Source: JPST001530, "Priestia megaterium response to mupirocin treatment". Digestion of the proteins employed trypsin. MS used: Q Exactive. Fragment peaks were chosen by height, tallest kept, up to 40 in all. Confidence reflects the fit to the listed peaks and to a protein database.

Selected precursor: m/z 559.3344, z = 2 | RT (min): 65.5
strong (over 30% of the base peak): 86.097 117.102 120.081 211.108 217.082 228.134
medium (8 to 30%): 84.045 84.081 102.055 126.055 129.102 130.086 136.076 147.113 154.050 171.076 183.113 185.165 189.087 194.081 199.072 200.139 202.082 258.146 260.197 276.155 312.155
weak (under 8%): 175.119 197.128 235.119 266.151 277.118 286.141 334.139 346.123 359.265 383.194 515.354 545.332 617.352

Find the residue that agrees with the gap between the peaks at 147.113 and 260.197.
It works out to 113.084, which fits leucine or isoleucine (L/I) (residue mass 113.084).

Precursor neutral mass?
Using (m/z − 1.00728) × 2, the mass is 1116.654 Da.

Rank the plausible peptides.
VQVFEGVVIK (prob. 0.99)

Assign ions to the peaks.
imm. E-H2O = 84.045 | imm. K-NH3 = 84.081 | imm. L/I = 86.097 | imm. E = 102.055 | imm. F = 120.081 | y1-H2O = 129.102 | y1-NH3 = 130.086 | y1 = 147.113 | a2 = 200.139 | b2-NH3 = 211.108 | b2 = 228.134 | y2 = 260.197 | int FE = 277.118 | int EGV = 286.141 | int FEG = 334.139 | y3 = 359.265 | y5 = 515.354

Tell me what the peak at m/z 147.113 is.
The ion observed at m/z 147.113 is y1. It represents the last residue (K), charge 1+.

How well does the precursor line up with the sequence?
The deviation from the calculated m/z of 559.3344 is 0.0 ppm.

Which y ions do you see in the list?
y1, y2, y3 and y5.